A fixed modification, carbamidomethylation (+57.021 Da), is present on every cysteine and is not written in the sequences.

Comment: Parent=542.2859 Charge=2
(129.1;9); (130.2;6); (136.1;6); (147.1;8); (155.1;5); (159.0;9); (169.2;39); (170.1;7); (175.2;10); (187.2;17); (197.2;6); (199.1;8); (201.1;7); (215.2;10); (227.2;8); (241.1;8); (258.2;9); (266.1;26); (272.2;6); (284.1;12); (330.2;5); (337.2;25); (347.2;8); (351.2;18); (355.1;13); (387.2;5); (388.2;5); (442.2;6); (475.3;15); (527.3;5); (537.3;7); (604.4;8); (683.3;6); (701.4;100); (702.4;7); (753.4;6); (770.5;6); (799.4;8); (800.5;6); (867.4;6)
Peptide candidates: {"EGPVPEGASLK": "very high, 99%"}
Theoretical neutral mass: 1082.5608 Da | Precursor mass error: -3.3 ppm | Backbone bonds with an ion: 7 of 10 | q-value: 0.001 | From protein: Protein AHNAK2 (AHNAK2, Q8IVF2) | Species: Homo sapiens | Residues whose order the peaks leave open: E1-G2, G7-A8, S9-L10
Peak labels:
| m/z | ion |
|---|---|
| 147.1 | y1+ |
| 347.2 | y3+ |
| 475.3 | y5+ |
| 604.4 | y6+ |
| 701.4 | y7+ |
| 351.2 | y7++ |
| 187.2 | b2+ |
| 284.1 | b3+ |
| 129.1 | y1-H2O+ |
| 330.2 | y3-NH3+ |
| 683.3 | y7-H2O+ |
| 169.2 | b2-H2O+ |
| 266.1 | b3-H2O+ |
| 159.0 | a2+ |
| 355.1 | a4+ |
| 702.4 | y7+ iso1 |

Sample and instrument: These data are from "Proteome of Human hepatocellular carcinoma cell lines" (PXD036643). This sample is of Homo sapiens origin. Recorded for this sample: run type: fraction series; strain: HCCLM3; material: cultured cells; health: hepatocellular carcinoma; medium: DMEM with 10% fetal bovine serum; extract: whole-cell lysate tryptic peptides, high-pH reversed-phase fractionated; fraction: 1. For digestion, trypsin was used. Precursors were fragmented using HCD; instrument: Q Exactive HF. MS2 resolution: low (0.5 m/z tolerance).